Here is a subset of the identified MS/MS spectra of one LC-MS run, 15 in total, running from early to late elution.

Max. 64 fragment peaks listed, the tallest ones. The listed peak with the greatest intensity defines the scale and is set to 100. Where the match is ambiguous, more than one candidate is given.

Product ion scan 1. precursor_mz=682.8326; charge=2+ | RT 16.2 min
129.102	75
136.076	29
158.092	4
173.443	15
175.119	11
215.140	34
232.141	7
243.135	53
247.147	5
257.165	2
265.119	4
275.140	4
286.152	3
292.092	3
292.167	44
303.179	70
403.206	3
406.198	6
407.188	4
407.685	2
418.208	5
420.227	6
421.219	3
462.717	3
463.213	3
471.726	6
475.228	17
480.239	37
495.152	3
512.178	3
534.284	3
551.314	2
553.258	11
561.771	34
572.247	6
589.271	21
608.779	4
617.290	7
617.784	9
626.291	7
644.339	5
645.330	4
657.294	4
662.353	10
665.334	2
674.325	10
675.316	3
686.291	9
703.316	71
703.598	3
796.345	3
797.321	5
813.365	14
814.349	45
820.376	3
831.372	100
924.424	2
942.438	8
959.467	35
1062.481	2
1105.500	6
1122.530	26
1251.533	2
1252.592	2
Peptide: LEYKQNNGDAGR 99%
Matched intensity: 82%
Cleavages seen: 11 of 11
Neutral mass: 1363.651 Da
Peak assignments: 175.119 is y1, 232.141 is y2, 303.179 is y3, 418.208 is y4, 475.228 is y5, 589.271 is y6, 703.316 is y7, 831.372 is y8, 959.467 is y9, 480.239 is y9++, 1122.530 is y10, 561.771 is y10++, 626.291 is y11++, 243.135 is b2, 406.198 is b3, 662.353 is b5, 1062.481 is b9, 158.092 is y1-NH3, 286.152 is y3-NH3, 572.247 is y6-NH3, 686.291 is y7-NH3, 813.365 is y8-H2O, 814.349 is y8-NH3, 407.188 is y8-H2O++, 942.438 is y9-NH3, 471.726 is y9-NH3++, 1105.500 is y10-NH3, 553.258 is y10-NH3++, 617.290 is y11-H2O++, 617.784 is y11-NH3++, 644.339 is b5-H2O, 645.330 is b5-NH3, 215.140 is a2, 674.325 is prec-NH3++, 292.167 is int YK, 420.227 is int YKQ, 136.076 is immonium Y

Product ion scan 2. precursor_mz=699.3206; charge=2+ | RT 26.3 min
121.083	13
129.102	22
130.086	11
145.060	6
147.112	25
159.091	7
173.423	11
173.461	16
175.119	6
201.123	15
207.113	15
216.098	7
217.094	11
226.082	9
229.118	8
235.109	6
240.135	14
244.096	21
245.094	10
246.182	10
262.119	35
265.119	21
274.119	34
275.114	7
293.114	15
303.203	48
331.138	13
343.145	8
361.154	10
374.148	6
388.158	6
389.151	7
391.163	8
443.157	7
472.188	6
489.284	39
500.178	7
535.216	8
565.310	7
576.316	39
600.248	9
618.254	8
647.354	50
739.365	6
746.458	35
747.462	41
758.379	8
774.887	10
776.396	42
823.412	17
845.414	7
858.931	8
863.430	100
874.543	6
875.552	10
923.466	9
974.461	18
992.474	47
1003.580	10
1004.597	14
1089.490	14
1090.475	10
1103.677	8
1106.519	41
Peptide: GSFNESEASWGVK 99%
Matched intensity: 59%
Cleavages seen: 11 of 12
Neutral mass: 1396.627 Da
Peak assignments: 147.112 is y1, 246.182 is y2, 303.203 is y3, 489.284 is y4, 576.316 is y5, 647.354 is y6, 776.396 is y7, 863.430 is y8, 992.474 is y9, 1106.519 is y10, 145.060 is b2, 535.216 is b5, 129.102 is y1-H2O, 130.086 is y1-NH3, 758.379 is y7-H2O, 845.414 is y8-H2O, 974.461 is y9-H2O, 1089.490 is y10-NH3, 274.119 is b3-H2O, 388.158 is b4-H2O, 389.151 is b4-NH3, 207.113 is int SF-CO, 235.109 is int SF, 262.119 is int FN, 391.163 is int FNE, 159.091 is immonium W

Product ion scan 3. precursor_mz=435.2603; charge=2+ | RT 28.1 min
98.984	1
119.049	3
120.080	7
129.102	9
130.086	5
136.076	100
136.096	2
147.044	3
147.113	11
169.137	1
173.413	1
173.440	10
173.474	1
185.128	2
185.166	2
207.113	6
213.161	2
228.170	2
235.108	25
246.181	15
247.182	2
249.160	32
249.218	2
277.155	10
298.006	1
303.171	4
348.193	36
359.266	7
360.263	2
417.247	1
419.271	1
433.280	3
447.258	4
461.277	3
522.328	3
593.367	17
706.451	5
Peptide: YLAYLVK 99%
Matched intensity: 88%
Cleavages seen: 6 of 6
Neutral mass: 868.506 Da
Peak assignments: 147.113 is y1, 246.181 is y2, 359.266 is y3, 522.328 is y4, 593.367 is y5, 706.451 is y6, 277.155 is b2, 348.193 is b3, 129.102 is y1-H2O, 130.086 is y1-NH3, 228.170 is y2-H2O, 249.160 is a2, 185.128 is int LA, 185.166 is int LV-CO, 207.113 is int AY-CO, 213.161 is int LV, 235.108 is int AY, 447.258 is int AYLV, 461.277 is int LAYL, 136.076 is immonium Y, 247.182 is y2 isotope

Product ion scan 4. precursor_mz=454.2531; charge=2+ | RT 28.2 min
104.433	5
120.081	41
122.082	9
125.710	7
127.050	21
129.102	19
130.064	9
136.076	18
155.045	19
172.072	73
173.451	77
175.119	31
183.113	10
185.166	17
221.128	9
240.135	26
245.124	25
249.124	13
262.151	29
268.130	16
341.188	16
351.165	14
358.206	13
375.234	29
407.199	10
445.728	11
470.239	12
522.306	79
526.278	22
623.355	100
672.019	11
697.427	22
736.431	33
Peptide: GNLTFLSR 99%
Matched intensity: 60%
Cleavages seen: 6 of 7
Neutral mass: 906.492 Da
Peak assignments: 175.119 is y1, 262.151 is y2, 375.234 is y3, 522.306 is y4, 623.355 is y5, 736.431 is y6, 172.072 is b2, 245.124 is y2-NH3, 358.206 is y3-NH3, 155.045 is b2-NH3, 268.130 is b3-NH3, 221.128 is int TF-CO, 249.124 is int TF, 120.081 is immonium F

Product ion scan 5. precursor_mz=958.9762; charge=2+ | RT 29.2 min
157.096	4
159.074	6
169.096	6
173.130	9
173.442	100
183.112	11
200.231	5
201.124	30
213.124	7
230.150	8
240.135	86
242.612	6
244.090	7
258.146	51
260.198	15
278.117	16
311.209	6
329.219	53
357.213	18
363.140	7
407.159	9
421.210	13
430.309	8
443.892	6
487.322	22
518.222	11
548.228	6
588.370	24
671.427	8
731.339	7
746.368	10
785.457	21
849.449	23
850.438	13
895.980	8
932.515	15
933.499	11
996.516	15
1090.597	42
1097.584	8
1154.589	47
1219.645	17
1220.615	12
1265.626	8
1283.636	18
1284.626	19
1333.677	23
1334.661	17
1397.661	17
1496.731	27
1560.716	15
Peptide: VTGVYNEGTFNM[Oxidation]TGGLLK 99%
Matched intensity: 64%
Cleavages seen: 13 of 17
Neutral mass: 1915.938 Da
Peak assignments: 260.198 is y2, 430.309 is y4, 487.322 is y5, 588.370 is y6, 849.449 is y8, 996.516 is y9, 1097.584 is y10, 1154.589 is y11, 1283.636 is y12, 1397.661 is y13, 1560.716 is y14, 201.124 is b2, 258.146 is b3, 357.213 is b4, 785.457 is y8-CH4SO, 932.515 is y9-CH4SO, 1265.626 is y12-H2O, 1333.677 is y13-CH4SO, 1496.731 is y14-CH4SO, 183.112 is b2-H2O, 240.135 is b3-H2O, 173.130 is a2, 230.150 is a3, 329.219 is a4, 157.096 is int GV, 244.090 is int NE, 407.159 is int YNE, 421.210 is int TGVY

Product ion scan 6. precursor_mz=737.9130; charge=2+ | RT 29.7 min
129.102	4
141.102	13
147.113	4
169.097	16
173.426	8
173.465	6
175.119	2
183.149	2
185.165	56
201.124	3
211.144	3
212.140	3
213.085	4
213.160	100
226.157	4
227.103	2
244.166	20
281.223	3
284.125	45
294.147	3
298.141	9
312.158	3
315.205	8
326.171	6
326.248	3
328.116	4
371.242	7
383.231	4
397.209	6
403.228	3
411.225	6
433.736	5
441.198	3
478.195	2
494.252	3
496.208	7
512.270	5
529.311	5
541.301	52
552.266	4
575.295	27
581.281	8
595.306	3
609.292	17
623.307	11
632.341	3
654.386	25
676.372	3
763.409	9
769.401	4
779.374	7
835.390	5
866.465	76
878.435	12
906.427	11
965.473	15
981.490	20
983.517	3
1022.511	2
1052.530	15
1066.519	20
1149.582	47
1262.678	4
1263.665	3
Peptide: IVIPADPDLPEAPK 99%
Matched intensity: 78%
Cleavages seen: 10 of 13
Neutral mass: 1473.811 Da
Peak assignments: 147.113 is y1, 244.166 is y2, 315.205 is y3, 541.301 is y5, 654.386 is y6, 866.465 is y8, 433.736 is y8++, 981.490 is y9, 1052.530 is y10, 1149.582 is y11, 575.295 is y11++, 1262.678 is y12, 213.160 is b2, 326.248 is b3, 129.102 is y1-H2O, 226.157 is y2-H2O, 185.165 is a2, 141.102 is int PA-CO, 169.097 is int PA, 183.149 is int IP-CO, 211.144 is int IP, 227.103 is int PE, 284.125 is int PAD, 298.141 is int PEA, 326.171 is int PDL, 328.116 is int DPD, 397.209 is int IPAD, 411.225 is int LPEA, 441.198 is int DPDL, 496.208 is int PADPD, 552.266 is int PDLPE, 609.292 is int PADPDL, 623.307 is int PDLPEA

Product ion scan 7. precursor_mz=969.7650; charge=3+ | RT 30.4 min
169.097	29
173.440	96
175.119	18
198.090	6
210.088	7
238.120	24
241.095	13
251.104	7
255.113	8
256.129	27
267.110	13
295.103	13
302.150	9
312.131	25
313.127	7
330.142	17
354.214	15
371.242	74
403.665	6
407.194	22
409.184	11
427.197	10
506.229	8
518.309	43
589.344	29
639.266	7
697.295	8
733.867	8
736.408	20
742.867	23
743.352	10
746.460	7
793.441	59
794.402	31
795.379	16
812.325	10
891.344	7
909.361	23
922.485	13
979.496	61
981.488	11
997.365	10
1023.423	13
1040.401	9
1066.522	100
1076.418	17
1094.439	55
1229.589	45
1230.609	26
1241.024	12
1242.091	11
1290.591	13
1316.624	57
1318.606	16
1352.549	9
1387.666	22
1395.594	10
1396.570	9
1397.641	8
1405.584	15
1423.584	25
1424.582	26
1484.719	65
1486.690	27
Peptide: GGGSAPPPDTGGGDDGGAPASYSGEGFAFPVR 99%
Matched intensity: 63%
Cleavages seen: 16 of 31
Neutral mass: 2906.273 Da
Peak assignments: 175.119 is y1, 371.242 is y3, 518.309 is y4, 589.344 is y5, 736.408 is y6, 793.441 is y7, 922.485 is y8, 979.496 is y9, 1066.522 is y10, 1229.589 is y11, 1316.624 is y12, 1387.666 is y13, 1484.719 is y14, 742.867 is y14++, 330.142 is b5, 427.197 is b6, 1352.549 is b17, 1423.584 is b18, 354.214 is y3-NH3, 733.867 is y14-H2O++, 241.095 is b4-H2O, 312.131 is b5-H2O, 409.184 is b6-H2O, 506.229 is b7-H2O, 1405.584 is b18-H2O, 169.097 is int AP, 238.120 is int SAP-H2O, 251.104 is int SY, 256.129 is int SAP, 407.194 is int PPPD, 1424.582 is b18 isotope

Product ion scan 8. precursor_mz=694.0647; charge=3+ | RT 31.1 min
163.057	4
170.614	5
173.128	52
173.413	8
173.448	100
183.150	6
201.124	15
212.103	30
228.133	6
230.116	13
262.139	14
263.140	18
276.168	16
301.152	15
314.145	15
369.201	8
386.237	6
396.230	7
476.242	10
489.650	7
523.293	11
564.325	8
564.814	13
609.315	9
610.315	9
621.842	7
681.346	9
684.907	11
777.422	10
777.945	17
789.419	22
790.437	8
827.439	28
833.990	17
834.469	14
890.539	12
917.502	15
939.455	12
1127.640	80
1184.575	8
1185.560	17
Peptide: GTAALLNAGALPIKAEIAETR 99%
Matched intensity: 39%
Cleavages seen: 10 of 20
Neutral mass: 2079.172 Da
Peak assignments: 276.168 is y2, 476.242 is y4, 789.419 is y7, 917.502 is y8, 1127.640 is y10, 564.325 is y10++, 684.907 is y13++, 777.422 is y15++, 833.990 is y16++, 230.116 is b3, 301.152 is b4, 212.103 is b3-H2O, 396.230 is b5-H2O, 314.145 is int NAGA

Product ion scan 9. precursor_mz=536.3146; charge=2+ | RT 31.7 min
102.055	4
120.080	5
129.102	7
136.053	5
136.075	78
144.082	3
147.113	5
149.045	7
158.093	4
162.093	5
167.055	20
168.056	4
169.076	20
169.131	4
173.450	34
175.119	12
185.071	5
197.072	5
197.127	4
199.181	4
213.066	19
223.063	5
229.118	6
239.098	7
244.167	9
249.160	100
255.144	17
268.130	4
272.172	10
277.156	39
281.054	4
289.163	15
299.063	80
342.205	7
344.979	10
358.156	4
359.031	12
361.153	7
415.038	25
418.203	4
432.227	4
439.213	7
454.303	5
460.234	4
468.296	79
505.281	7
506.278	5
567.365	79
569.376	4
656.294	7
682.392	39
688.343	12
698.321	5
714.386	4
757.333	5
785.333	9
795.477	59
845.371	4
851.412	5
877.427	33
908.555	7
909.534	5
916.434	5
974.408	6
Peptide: YLLDVPVPR 99%
Matched intensity: 53%
Cleavages seen: 7 of 8
Neutral mass: 1070.615 Da
Peak assignments: 175.119 is y1, 272.172 is y2, 468.296 is y4, 567.365 is y5, 682.392 is y6, 795.477 is y7, 908.555 is y8, 277.156 is b2, 158.093 is y1-NH3, 255.144 is y2-NH3, 249.160 is a2, 229.118 is int LD, 342.205 is int LLD, 136.075 is immonium Y

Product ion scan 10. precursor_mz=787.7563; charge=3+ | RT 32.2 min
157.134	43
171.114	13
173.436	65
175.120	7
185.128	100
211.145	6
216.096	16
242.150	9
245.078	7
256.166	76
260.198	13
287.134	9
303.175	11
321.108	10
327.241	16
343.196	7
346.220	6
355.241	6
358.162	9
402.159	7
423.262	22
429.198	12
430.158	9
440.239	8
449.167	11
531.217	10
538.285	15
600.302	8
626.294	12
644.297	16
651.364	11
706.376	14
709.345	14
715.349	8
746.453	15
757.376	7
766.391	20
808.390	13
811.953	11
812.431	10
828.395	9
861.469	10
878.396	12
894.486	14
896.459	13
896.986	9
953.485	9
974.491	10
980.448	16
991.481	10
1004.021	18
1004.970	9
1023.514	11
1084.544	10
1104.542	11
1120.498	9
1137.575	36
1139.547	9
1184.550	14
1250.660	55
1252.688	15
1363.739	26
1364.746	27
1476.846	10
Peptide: IAAVTNADELILNEKDIDYLK 99%
Matched intensity: 60%
Cleavages seen: 15 of 20
Neutral mass: 2360.247 Da
Peak assignments: 260.198 is y2, 423.262 is y3, 538.285 is y4, 651.364 is y5, 766.391 is y6, 894.486 is y7, 1137.575 is y9, 1250.660 is y10, 1363.739 is y11, 1476.846 is y12, 896.459 is y15++, 953.485 is y16++, 1004.021 is y17++, 185.128 is b2, 256.166 is b3, 355.241 is b4, 157.134 is a2, 327.241 is a4, 171.114 is int AV, 216.096 is int TN, 242.150 is int AAV, 245.078 is int DE, 287.134 is int TNA, 343.196 is int AAVT, 358.162 is int DEL, 402.159 is int TNAD, 429.198 is int ADEL, 430.158 is int NADE, 1364.746 is y11 isotope

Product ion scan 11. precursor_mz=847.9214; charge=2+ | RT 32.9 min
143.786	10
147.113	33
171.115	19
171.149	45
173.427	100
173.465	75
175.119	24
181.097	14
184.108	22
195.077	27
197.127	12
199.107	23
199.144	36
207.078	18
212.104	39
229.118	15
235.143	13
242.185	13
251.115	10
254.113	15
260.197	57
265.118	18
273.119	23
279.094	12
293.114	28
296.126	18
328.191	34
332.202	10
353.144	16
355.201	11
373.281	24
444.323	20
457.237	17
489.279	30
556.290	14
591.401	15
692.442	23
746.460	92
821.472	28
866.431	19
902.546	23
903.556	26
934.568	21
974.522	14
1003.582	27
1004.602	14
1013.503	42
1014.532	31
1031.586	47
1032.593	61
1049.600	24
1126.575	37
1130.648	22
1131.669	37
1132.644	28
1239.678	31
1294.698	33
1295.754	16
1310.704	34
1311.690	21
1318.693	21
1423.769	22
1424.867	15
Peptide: NPTGEM[Oxidation]DLETFAILK 99%
Matched intensity: 25%
Cleavages seen: 9 of 14
Neutral mass: 1693.828 Da
Peak assignments: 147.113 is y1, 260.197 is y2, 373.281 is y3, 444.323 is y4, 692.442 is y6, 821.472 is y7, 934.568 is y8, 1049.600 is y9, 212.104 is b2, 242.185 is y2-H2O, 1031.586 is y9-H2O, 1318.693 is y12-CH4SO, 195.077 is b2-NH3, 296.126 is b3-NH3, 353.144 is b4-NH3, 184.108 is a2
Probable second peptide in the scan: SANIALLFYVDGEKR [z=2] - 175.119 is y1, 273.119 is b3, 489.279 is y4, 1013.503 is y8, 1239.678 is y10

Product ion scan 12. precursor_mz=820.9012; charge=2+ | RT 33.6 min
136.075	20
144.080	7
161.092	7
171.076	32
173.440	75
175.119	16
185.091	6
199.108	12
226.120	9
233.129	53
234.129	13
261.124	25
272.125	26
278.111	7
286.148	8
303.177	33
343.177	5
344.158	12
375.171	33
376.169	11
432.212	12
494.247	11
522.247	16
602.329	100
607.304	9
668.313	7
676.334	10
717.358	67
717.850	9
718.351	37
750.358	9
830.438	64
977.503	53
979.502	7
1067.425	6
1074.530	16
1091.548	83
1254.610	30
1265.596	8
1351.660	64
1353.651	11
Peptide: STTPYNFLDGLEQR 99%
Matched intensity: 74%
Cleavages seen: 9 of 13
Neutral mass: 1639.788 Da
Peak assignments: 175.119 is y1, 303.177 is y2, 602.329 is y5, 717.358 is y6, 830.438 is y7, 977.503 is y8, 1091.548 is y9, 1254.610 is y10, 1351.660 is y11, 676.334 is y11++, 286.148 is y2-NH3, 1074.530 is y9-NH3, 717.850 is y12-H2O++, 718.351 is y12-NH3++, 171.076 is b2-H2O, 272.125 is b3-H2O, 161.092 is a2, 199.108 is int TP, 233.129 is int PY-CO, 261.124 is int PY, 278.111 is int YN, 136.075 is immonium Y

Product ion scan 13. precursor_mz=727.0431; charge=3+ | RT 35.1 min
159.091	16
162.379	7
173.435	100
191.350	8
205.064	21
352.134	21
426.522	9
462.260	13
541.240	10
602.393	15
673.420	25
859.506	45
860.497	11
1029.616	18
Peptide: GM[Oxidation]FITTPEEQGIWAGTILAK 90%
Matched intensity: 50%
Cleavages seen: 6 of 19
Neutral mass: 2178.107 Da
Peak assignments: 602.393 is y6, 673.420 is y7, 859.506 is y8, 1029.616 is y10, 205.064 is b2, 352.134 is b3, 159.091 is immonium W

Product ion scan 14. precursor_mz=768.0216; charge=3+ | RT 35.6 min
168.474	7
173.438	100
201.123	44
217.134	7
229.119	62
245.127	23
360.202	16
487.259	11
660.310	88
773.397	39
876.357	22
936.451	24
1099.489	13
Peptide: DLVPFLENC[Carbamidomethyl]DYYIGNEGGAR 90%
Matched intensity: 67%
Cleavages seen: 6 of 19
Neutral mass: 2301.043 Da
Peak assignments: 360.202 is y4, 245.127 is y5++, 660.310 is y7, 773.397 is y8, 936.451 is y9, 229.119 is b2, 201.123 is a2, 487.259 is int PFLE

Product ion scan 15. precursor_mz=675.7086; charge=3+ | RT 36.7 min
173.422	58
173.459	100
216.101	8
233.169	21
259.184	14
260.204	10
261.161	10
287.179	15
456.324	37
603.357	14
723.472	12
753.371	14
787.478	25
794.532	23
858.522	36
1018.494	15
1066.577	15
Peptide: FLNYNTLSTLALAM[Oxidation]PVLK 90%
Matched intensity: 39%
Cleavages seen: 7 of 17
Neutral mass: 2024.104 Da
Peak assignments: 260.204 is y2, 456.324 is y4, 603.357 is y5, 787.478 is y7, 858.522 is y8, 261.161 is b2, 753.371 is b6, 233.169 is a2

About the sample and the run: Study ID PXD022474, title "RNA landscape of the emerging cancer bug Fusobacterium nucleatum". Taxon: Fusobacterium nucleatum subsp. nucleatum ATCC 23726. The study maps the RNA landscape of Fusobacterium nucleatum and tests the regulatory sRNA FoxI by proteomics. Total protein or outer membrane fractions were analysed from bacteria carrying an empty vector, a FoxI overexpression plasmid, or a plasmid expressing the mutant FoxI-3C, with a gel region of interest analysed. The sample: strain: ATCC 23726. Digestion was done with trypsin. Precursors were fragmented using HCD; instrument: Orbitrap Fusion.